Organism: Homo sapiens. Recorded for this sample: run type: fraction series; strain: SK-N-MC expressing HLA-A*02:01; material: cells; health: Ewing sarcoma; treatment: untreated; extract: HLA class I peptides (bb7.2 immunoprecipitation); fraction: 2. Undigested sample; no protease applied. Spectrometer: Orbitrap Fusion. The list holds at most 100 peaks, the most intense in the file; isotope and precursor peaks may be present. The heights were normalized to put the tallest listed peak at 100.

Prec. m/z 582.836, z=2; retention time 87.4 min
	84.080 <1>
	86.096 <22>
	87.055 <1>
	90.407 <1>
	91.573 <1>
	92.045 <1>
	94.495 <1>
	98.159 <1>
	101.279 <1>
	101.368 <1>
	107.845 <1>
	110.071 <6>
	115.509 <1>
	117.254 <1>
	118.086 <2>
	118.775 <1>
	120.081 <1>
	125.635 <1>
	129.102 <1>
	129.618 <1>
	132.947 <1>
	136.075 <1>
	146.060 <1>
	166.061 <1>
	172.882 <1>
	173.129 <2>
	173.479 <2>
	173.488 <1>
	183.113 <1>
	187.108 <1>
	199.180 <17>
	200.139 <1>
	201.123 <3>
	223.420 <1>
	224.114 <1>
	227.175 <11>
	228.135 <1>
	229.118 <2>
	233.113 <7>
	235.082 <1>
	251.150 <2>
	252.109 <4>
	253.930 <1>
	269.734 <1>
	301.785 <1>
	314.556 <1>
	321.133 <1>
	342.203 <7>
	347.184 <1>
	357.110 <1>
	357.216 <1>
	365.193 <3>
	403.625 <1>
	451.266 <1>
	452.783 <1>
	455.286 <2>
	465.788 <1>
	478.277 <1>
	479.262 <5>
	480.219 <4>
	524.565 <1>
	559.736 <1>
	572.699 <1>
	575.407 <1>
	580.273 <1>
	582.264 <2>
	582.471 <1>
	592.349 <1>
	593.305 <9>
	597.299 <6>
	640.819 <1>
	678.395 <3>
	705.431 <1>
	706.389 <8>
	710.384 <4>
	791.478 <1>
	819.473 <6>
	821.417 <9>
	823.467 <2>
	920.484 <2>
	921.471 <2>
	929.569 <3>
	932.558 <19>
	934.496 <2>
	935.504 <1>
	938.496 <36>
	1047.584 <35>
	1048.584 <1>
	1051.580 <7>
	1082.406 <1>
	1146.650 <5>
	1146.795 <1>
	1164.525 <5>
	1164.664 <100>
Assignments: 118.086 is y1, 233.113 is y2, 597.299 is y5, 710.384 is y6, 823.467 is y7, 938.496 is y8, 1051.580 is y9, 227.175 is b2, 342.203 is b3, 455.286 is b4, 705.431 is b6, 819.473 is b7, 932.558 is b8, 1047.584 is b9, 580.273 is y5-NH3, 347.184 is y6-NH3²⁺, 920.484 is y8-H2O, 921.471 is y8-NH3, 199.180 is a2, 791.478 is a7, 1164.664 is precursor, 200.139 is internal-NI-CO, 201.123 is internal-LD-CO, 224.114 is internal-HN-CO, 228.135 is internal-NI, 229.118 is internal-LD, 251.150 is internal-IH, 252.109 is internal-HN, 365.193 is internal-IHN, 478.277 is internal-IIHN, 479.262 is internal-DIIH, 480.219 is internal-HNID, 86.096 is Imm-L/I, 87.055 is Imm-N, 110.071 is Imm-H, 1048.584 is b9 isotope
Leading candidate: ILDIIHNIDV 99%
Modified residues: none; Calculated monoisotopic mass: 1163.6550 Da; Share of listed intensity explained: 79%; From protein: Cytoplasmic dynein 2 heavy chain 1 (DYNC2H1, Q8NCM8); Taxon: Homo sapiens; Residues the ladder does not order: none